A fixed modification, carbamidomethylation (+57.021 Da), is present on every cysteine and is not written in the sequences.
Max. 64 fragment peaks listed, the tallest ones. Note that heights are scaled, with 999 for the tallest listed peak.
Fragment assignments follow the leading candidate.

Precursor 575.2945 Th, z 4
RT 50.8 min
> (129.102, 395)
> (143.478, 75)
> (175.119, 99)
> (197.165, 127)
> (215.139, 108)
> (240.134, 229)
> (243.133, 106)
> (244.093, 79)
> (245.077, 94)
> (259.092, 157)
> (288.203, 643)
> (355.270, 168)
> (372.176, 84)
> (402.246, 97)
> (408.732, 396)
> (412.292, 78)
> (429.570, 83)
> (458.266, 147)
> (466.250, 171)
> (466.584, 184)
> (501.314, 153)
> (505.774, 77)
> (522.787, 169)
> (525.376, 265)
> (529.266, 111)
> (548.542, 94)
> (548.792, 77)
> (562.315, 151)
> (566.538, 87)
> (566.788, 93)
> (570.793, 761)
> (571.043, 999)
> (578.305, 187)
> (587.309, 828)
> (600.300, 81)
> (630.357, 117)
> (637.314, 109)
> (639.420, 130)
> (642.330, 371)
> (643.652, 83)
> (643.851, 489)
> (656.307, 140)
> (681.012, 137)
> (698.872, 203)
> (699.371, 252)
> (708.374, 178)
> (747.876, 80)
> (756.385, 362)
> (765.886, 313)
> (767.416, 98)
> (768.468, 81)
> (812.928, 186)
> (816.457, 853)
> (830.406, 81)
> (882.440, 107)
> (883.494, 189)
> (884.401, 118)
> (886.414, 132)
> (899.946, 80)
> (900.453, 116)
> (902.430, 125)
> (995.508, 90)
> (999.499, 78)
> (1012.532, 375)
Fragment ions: no ion series assigned
Peptide call: none found
Precursor neutral mass: 2297.149 Da

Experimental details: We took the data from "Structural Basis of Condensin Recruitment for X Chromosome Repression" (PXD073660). Source species: Caenorhabditis elegans. Recombinant proteins cross-linked with 0.5 mM BS3, cross-linked bands excised from SDS-PAGE, in-gel trypsin digest; Vanquish Neo with 50 cm µPAC Neo column, 60 min gradient; Orbitrap Ascend DDA, stepped HCD. Experimental condition: treatment: BS3 cross-linking; dose: 0.5 mM BS3; extract: in-gel trypsin digest of cross-linked bands. Protease: trypsin. Which instrument? Orbitrap Ascend.